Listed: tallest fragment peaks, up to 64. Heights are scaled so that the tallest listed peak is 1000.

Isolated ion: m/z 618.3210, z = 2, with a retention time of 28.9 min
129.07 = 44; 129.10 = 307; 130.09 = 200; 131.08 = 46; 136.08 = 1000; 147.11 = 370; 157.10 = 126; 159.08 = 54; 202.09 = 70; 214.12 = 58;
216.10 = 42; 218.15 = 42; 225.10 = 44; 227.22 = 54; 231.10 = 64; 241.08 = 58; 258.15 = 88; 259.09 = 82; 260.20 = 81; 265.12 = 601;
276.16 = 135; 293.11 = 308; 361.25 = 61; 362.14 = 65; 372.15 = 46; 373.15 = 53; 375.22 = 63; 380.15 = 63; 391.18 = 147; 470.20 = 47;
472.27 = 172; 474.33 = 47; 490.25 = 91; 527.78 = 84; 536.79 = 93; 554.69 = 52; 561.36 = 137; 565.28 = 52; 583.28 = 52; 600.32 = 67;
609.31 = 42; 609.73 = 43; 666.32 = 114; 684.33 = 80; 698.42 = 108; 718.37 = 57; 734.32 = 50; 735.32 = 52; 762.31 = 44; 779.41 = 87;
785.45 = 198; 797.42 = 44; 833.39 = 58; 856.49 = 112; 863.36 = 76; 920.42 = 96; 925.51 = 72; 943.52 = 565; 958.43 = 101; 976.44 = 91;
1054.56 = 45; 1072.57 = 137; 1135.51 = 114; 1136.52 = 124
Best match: YESASHSLTIK
Match confidence: almost certain, 99%
Other contenders: n/a
PTMs: none | Chemical formula: C54H86N14O19 | Mass error: +6.5 ppm | Bonds covered: 10 of 10 | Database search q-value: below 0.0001 | From protein: Protein disulfide-isomerase A4 (pdia4, Q1ECX9) | Position in protein: 364-374 | Species: Danio rerio | Order not shown by the fragments: none
Marked peaks: [(136.08, "immonium Y"), (265.12, "a2"), (943.52, "y9"), (147.11, "y1"), (293.11, "b2"), (129.10, "y1-H2O"), (130.09, "y1-NH3"), (785.45, "y7"), (472.27, "y9(2+)"), (1072.57, "y10"), (561.36, "y5"), (856.49, "y8"), (698.42, "y6"), (958.43, "b9-H2O"), (536.79, "y10(2+)"), (976.44, "b9"), (527.78, "y10-H2O(2+)"), (260.20, "y2"), (925.51, "y9-H2O"), (362.14, "b3-H2O"), (380.15, "b3"), (361.25, "y3"), (159.08, "SA internal"), (474.33, "y4"), (131.08, "SA-CO internal"), (1054.56, "y10-H2O"), (762.31, "b7"), (225.10, "SH internal"), (609.31, "precursor-H2O(2+)")]

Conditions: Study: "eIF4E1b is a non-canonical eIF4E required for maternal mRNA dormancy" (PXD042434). Organism of origin: Danio rerio. The study asks how the germline-specific cap-binding protein eIF4E1b stores and represses maternal mRNAs in zebrafish. Interaction partners were identified by anti-GFP immunoprecipitation with mass spectrometry from oocytes and embryos expressing GFP-tagged eIF4E1b or eIF4E1c, with wild-type lysates as bead controls. TMT proteomics of embryo stages and proteomics of mutant gonads were also performed. Protein cleavage by trypsin. Precursor fragmentation: HCD.